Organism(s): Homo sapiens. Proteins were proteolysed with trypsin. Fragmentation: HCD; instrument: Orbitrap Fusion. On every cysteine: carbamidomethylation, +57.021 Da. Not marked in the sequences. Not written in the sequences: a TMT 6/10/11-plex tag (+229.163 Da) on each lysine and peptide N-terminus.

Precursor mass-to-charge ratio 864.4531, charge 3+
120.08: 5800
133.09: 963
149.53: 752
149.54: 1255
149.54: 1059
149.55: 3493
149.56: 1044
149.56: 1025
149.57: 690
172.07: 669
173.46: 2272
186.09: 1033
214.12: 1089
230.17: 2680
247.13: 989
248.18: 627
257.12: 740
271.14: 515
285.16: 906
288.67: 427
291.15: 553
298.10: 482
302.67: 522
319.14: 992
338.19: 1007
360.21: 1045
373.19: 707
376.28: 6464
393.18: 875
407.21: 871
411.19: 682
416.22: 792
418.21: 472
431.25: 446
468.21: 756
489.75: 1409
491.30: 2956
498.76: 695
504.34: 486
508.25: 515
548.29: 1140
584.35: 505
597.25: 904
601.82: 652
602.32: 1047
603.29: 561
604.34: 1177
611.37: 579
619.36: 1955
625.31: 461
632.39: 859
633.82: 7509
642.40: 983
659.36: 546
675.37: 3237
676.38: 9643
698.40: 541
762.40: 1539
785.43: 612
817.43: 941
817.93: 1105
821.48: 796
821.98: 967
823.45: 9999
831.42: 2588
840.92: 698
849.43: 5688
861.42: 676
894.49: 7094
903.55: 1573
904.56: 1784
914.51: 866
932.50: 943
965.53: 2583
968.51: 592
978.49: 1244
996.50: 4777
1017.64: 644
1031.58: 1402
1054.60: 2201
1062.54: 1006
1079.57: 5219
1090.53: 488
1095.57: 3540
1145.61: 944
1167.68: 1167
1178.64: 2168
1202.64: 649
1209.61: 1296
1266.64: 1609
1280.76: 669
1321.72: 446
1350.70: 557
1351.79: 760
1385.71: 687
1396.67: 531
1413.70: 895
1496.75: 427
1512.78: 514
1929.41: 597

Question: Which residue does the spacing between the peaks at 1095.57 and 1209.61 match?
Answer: gap=114.04; residue=asparagine (N); residue mass=114.04

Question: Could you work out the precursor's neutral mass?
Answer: M = (m/z − 1.00728) × 3 = 2590.337 Da.

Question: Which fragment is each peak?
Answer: {"imm F": 120.08, "NG internal": 172.07, "NA internal": 186.09, "VN internal": 214.12, "tag ion": 230.17, "NAA internal": 257.12, "VNG internal": 271.14, "VNA internal": 285.16, "NGF internal": 319.14, "y1": 376.28, "ASSF internal": 393.18, "FVNG internal": 418.21, "y2": 491.30, "b3": 604.34, "b4-CH4SO": 611.37, "y3": 619.36, "y4-NH3": 659.36, "b4": 675.37, "y4": 676.38, "b5-CH4SO": 698.40, "b5": 762.40, "b6-CH4SO": 785.43, "y5": 823.45, "b6-H2O": 831.42, "b6": 849.43, "y6": 894.49, "b7-CH4SO": 932.50, "y7": 965.53, "a7": 968.51, "b7-H2O": 978.49, "b7": 996.50, "b8-CH4SO": 1031.58, "y8-NH3": 1062.54, "y8": 1079.57, "b8": 1095.57, "b9-CH4SO": 1145.61, "y9": 1178.64, "b10-CH4SO": 1202.64, "b9": 1209.61, "b10": 1266.64, "a11": 1385.71, "b11-NH3": 1396.67, "b11": 1413.70, "b12": 1512.78}

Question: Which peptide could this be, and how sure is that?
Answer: {"M[+15.9949]NLASSFVNGFVNAAFGQDK": 0.99}

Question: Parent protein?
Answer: 26S proteasome non-ATPase regulatory subunit 2 (PSMD2, Q13200), residues 370 to 389.

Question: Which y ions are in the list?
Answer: y1, y2, y3, y4, y5, y6, y7, y8 and y9.